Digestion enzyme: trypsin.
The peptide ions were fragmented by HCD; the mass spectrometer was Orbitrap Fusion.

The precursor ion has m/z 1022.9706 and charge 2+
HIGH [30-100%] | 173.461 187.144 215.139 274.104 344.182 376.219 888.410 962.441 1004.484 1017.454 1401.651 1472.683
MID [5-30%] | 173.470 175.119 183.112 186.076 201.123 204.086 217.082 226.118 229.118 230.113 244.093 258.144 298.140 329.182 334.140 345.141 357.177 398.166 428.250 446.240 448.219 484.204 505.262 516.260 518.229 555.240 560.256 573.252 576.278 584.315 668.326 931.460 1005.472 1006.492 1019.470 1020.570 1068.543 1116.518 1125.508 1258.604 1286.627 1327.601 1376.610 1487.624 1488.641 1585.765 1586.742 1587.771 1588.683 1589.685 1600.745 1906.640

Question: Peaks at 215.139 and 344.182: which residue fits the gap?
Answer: The gap comes to 129.043. The residue that fits is glutamate (E), residue mass 129.043.

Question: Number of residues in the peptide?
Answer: 17 residues long.

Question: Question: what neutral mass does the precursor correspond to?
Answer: Computed: 2043.927 Da. Method: (m/z − 1.00728) × 2.

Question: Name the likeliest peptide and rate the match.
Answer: TIEITC(cam)TTYPYADMHTK, probability 99%

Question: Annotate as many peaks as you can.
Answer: y4 = 516.260 | y8 = 962.441 | y9 = 1125.508 | y11 = 1327.601 | y12 = 1487.624 | y13 = 1588.683 | b2 = 215.139 | b3 = 344.182 | a2 = 187.144 | y13 M+1 = 1589.685

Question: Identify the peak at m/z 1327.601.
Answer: Identity of m/z 1327.601: y11 - the last 11 residues (TTYPYADMHTK), charge 1+.

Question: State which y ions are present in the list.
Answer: y4, y8, y9, y11, y12 and y13.